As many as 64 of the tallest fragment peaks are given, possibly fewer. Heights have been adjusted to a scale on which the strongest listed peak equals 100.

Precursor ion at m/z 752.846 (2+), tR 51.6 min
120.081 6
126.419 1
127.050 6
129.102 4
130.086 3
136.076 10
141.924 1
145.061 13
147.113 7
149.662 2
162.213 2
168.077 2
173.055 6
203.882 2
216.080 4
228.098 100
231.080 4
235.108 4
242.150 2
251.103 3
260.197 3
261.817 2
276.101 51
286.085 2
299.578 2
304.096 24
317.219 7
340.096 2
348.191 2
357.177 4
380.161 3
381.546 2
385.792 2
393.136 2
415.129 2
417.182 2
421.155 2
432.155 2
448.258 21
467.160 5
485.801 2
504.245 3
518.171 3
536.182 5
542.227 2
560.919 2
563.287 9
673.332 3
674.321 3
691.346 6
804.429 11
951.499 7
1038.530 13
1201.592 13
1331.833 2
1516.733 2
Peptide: [Carbamidomethyl]-DMYSFLQDMGLK
Chance of being right: 55%
Close rivals: D[Carbamidomethyl]MYSFLQDMGLK [30%]
Too few site-determining ions to place the modification firmly.
Taxon: Bos taurus
Peak assignments under the best match: 276.101 (a2), 304.096 (b2), 448.258 (y4), 145.061 (a1), 1201.592 (y10), 1038.530 (y9), 804.429 (y7), 136.076 (immonium Y), 563.287 (y5), 317.219 (y3), 147.113 (y1), 951.499 (y8), 691.346 (y6), 120.081 (immonium F), 173.055 (b1), 536.182 (b4-H2O), 467.160 (b3), 357.177 (LQD internal), 235.108 (SF internal), 129.102 (y1-H2O), 260.197 (y2), 674.321 (y6-NH3), 673.332 (y6-H2O), 504.245 (FLQD internal), 130.086 (y1-NH3), 251.103 (YS internal), 242.150 (LQ internal), 286.085 (b2-H2O), 417.182 (DMGL internal), 348.191 (SFL internal), 432.155 (QDMG internal)

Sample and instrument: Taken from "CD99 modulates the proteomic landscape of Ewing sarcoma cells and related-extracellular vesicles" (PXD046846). Organism: Homo sapiens. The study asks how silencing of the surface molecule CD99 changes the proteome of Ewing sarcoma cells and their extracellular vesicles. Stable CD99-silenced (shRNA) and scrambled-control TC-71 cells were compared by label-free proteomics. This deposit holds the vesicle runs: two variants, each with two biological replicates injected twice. Sample details: strain: TC-71; material: extracellular vesicles from cell culture medium; health: Ewing sarcoma; medium: IMDM with 10% vesicle-depleted fetal bovine serum; time: 24 h conditioning; extract: RIPA lysate, tryptic digest. Enzyme: trypsin. Instrument of acquisition: Q Exactive.